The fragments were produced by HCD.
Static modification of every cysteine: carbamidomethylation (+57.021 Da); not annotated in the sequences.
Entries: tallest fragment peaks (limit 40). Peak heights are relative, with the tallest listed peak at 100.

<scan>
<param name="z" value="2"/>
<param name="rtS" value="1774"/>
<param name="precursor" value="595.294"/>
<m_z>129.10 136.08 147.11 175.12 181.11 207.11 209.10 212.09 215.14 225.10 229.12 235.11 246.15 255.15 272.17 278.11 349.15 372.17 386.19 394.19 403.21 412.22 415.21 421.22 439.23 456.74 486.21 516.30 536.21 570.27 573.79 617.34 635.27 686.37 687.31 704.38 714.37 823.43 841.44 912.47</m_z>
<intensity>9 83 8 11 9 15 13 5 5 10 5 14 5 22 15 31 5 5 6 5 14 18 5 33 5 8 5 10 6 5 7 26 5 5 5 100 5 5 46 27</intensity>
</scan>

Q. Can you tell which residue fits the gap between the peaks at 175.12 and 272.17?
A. A gap of 97.05 fits proline (P), residue mass 97.05.

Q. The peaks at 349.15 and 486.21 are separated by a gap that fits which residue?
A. The residue mass of histidine (H) is 137.06, which matches the gap of 137.06.

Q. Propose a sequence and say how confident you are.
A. (+43.01)-AYAHSTIMPR (confidence 0.99)

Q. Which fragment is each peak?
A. 175.12 y1 | 272.17 y2 | 403.21 y3 | 516.30 y4 | 617.34 y5 | 704.38 y6 | 841.44 y7 | 421.22 y7 2+ | 912.47 y8 | 456.74 y8 2+ | 278.11 b2 | 349.15 b3 | 486.21 b4 | 394.19 b7 2+ | 255.15 y2-NH3 | 386.19 y3-NH3 | 686.37 y6-H2O | 823.43 y7-H2O | 412.22 y7-H2O 2+ | 181.11 AH-CO internal | 207.11 YA-CO internal | 209.10 AH internal | 215.14 TI internal | 225.10 HS internal | 235.11 YA internal | 372.17 YAH internal | 439.23 HSTI internal | 136.08 immonium Y

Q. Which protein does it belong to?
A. DNA replication licensing factor MCM4 (MCM4, P33991), residues 692 to 701.

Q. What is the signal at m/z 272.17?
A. The m/z 272.17 peak is y2, meaning the last 2 residues (PR), charge 1+.

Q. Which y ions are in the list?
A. y1, y2, y3, y4, y5, y6, y7 and y8.